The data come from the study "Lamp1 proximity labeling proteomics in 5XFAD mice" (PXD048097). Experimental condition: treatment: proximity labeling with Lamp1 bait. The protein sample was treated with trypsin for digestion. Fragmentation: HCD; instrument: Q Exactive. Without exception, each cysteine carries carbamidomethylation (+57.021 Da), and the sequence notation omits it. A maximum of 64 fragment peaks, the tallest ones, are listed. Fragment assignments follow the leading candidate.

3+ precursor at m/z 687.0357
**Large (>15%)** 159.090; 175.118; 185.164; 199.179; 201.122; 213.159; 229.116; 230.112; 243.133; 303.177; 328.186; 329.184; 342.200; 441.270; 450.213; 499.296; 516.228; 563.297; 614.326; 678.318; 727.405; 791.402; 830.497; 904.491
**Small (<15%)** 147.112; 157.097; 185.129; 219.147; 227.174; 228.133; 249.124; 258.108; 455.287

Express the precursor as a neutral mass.
2058.085 Da. Working: subtract the proton mass 1.00728 from the m/z, then multiply by 3.

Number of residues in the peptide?
17 residues.

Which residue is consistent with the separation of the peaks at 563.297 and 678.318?
Peak-to-peak difference 115.021; matches aspartate (D), residue mass 115.027.

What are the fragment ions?
y5	678.32
y6	791.40
y6-CH4SO	727.41
a2	185.16
y5-CH4SO	614.33
b3	328.19
y1	175.12
int(DL-CO)	201.12
immonium W	159.09
b2	213.16
y7	904.49
y4	563.30
y3	450.21
b4	441.27
int(TQ)	230.11
int(LL-CO)	199.18
int(DLL)	342.20
int(DL)	229.12
int(EL)	243.13
y4-CH4SO	499.30
y2	303.18
int(LL)	227.17
int(QE)	258.11
int(LLDL)	455.29

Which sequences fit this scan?
LVDLLGWTQELLDLM[Oxidation]QR
P(correct): 99%
Close rivals: n/a

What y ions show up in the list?
y1, y2, y3, y4, y5, y6 and y7.

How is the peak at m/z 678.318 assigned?
m/z 678.318 = y5; the last 5 residues (DLMQR), charge 1+.

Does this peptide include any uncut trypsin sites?
Missed cleavages: none.